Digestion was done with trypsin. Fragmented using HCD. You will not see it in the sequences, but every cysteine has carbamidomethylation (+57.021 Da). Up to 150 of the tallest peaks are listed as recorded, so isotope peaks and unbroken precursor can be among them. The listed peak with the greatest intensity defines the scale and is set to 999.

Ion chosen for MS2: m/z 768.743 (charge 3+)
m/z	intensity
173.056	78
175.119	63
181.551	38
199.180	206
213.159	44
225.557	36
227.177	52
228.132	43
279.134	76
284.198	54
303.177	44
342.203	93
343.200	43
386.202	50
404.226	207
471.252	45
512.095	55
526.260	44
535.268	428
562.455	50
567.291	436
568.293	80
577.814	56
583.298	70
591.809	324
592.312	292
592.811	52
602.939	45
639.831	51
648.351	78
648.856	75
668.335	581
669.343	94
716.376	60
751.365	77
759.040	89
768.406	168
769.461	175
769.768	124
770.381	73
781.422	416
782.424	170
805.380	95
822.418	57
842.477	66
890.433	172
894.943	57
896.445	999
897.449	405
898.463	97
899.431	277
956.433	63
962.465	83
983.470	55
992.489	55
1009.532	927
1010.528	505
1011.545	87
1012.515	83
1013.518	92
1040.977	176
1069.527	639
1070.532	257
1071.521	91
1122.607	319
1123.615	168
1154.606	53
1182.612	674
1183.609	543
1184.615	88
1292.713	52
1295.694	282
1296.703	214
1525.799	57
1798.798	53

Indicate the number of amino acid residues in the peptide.
Residue count: 19.

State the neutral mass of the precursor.
Applying (m/z − 1.00728) × 3 yields 2303.207 Da.

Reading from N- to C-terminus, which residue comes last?
Arginine, i.e. R.

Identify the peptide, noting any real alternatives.
IREQNEELGLIIDLTYTQR (very high)

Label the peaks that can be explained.
y(1) = 175.119 | y(2) = 303.177 | y(3) = 404.226 | y(4) = 567.291 | y(5) = 668.335 | y(6) = 781.422 | y(7) = 896.445 | y(8) = 1009.532 | y(9) = 1122.607 | y(11) = 1292.713 | b(6) = 770.381 | b(7) = 899.431 | b(8) = 1012.515 | b(9) = 1069.527 | b(9)²⁺ = 535.268 | b(10) = 1182.612 | b(10)²⁺ = 591.809 | b(11) = 1295.694 | b(11)²⁺ = 648.351 | b(9)-H2O²⁺ = 526.260 | b(10)-NH3²⁺ = 583.298 | b(11)-NH3²⁺ = 639.831 | int LI-CO = 199.180 | int LI = 227.177 | int LGL = 284.198 | int IID = 342.203 | y(4) 13C = 568.293 | b(10)²⁺ 13C = 592.312 | b(10)²⁺ 13C2 = 592.811 | b(11)²⁺ 13C = 648.856 | y(5) 13C = 669.343 | y(6) 13C = 782.424 | y(7) 13C = 897.449 | y(8) 13C = 1010.528 | b(8) 13C = 1013.518 | b(9) 13C = 1070.532 | y(9) 13C = 1123.615 | b(10) 13C = 1183.609 | b(10) 13C2 = 1184.615 | b(11) 13C = 1296.703

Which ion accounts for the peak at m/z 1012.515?
Peak at m/z 1012.515, assigned b(8): the first 8 residues (IREQNEEL), charge 1+.

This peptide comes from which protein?
RNA/RNP complex-1-interacting phosphatase (DUSP11, O75319), residues 80 to 98.